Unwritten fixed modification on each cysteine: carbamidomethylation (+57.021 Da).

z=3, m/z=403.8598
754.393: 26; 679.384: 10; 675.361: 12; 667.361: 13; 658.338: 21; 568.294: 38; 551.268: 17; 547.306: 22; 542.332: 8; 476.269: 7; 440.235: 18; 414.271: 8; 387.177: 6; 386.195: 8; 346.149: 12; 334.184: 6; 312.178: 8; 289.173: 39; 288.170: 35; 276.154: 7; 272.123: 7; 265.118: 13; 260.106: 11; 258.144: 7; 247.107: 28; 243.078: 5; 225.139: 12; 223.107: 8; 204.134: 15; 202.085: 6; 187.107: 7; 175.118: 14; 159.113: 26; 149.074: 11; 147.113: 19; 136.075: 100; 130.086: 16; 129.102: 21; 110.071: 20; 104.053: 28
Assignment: EYYSVQQHR (almost certain, 99%)
Modifications: none
Precursor mass error: +0.1 ppm
Intensity explained: 39%
Precursor neutral mass: 1208.558 Da
Order not fixed by the main ion series: E1-Y3
Matched peaks:
ion	m/z
immonium Y	136.075
y(4)	568.294
y(6)	754.393
immonium H	110.071
y(3)	440.235
y(4)-NH3	551.268
y(1)	175.118
y(5)	667.361
a(2)	265.118
y(2)	312.178
y(5)^2	334.184

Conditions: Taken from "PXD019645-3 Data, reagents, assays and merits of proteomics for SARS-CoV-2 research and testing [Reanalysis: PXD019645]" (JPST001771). Experimental condition: material: cells. Digestion enzyme: trypsin. Tandem mass spectra were obtained on Orbitrap Fusion Lumos.